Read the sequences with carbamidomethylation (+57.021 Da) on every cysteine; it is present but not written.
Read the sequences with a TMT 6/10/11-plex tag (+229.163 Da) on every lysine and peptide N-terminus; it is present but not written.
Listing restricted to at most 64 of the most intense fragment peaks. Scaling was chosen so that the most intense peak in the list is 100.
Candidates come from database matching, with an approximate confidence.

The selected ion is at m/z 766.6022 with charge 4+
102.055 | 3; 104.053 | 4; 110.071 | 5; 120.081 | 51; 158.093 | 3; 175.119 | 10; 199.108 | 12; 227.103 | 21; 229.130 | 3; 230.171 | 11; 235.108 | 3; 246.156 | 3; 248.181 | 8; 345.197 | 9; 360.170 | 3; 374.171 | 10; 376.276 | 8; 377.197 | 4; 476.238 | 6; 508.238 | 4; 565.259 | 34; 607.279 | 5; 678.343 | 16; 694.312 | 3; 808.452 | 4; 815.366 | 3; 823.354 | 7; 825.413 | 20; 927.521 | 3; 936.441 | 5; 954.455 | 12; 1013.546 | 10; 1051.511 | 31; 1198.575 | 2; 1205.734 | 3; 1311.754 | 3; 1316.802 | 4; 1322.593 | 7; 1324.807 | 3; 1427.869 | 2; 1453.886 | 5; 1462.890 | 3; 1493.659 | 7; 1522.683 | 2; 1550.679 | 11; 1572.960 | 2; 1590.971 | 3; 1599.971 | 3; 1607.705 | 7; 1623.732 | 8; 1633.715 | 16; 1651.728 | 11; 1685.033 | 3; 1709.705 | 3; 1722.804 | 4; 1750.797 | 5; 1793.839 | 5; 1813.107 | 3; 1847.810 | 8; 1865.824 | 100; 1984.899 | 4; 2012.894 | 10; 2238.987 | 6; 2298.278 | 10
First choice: DMMSEIDRDGNGTVDFPEFLGMMAR (99%)
Modified residues: only the fixed ones; Molecular formula: C126[13C]4H204N33[15N]O43S4; Calculated monoisotopic mass: 3062.3809 Da; Precursor mass error: -0.4 ppm; Explained intensity: 83%; Backbone bonds with an ion: 21 of 24; From protein: Calmodulin-like protein 3 (CALML3, P27482); Organism: Homo sapiens; Measured neutral mass: 3062.380 Da; Residues the ladder does not order: D7-D9, G10-N11
Peaks accounted for: 102.055 imm E, 104.053 imm M, 120.081 imm F, 158.093 y1-NH3, 175.119 y1, 199.108 int PE-CO, 227.103 int PE, 229.130 y2-NH3, 230.171 tag ion, 246.156 y2, 345.197 b1, 360.170 y3-NH3, 374.171 int FPE, 377.197 y3, 476.238 b2, 508.238 y4, 565.259 y5, 607.279 b3, 678.343 y6, 694.312 b4, 823.354 b5, 825.413 y7, 936.441 b6, 954.455 y8, 1051.511 y9, 1198.575 y10, 1322.593 b9, 1493.659 b11, 1522.683 a12, 1550.679 b12, 1623.732 a13, 1633.715 b13-H2O, 1651.728 b13, 1722.804 a14, 1750.797 b14, 1847.810 b15-H2O, 1865.824 b15, 1984.899 a16, 2012.894 b16, 2238.987 b18

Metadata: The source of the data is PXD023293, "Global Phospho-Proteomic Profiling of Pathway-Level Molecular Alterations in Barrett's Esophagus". The sample was sourced from Homo sapiens. Sample details: material: esophageal biopsy; multiplexed: Barrett's esophagus, paired adjacent normal and non-Barrett's control biopsies. Proteolysis was carried out with trypsin. The peptides were measured on Q Exactive HF-X. Where isotope peaks gave a fragment's charge, it was converted to its singly charged m/z.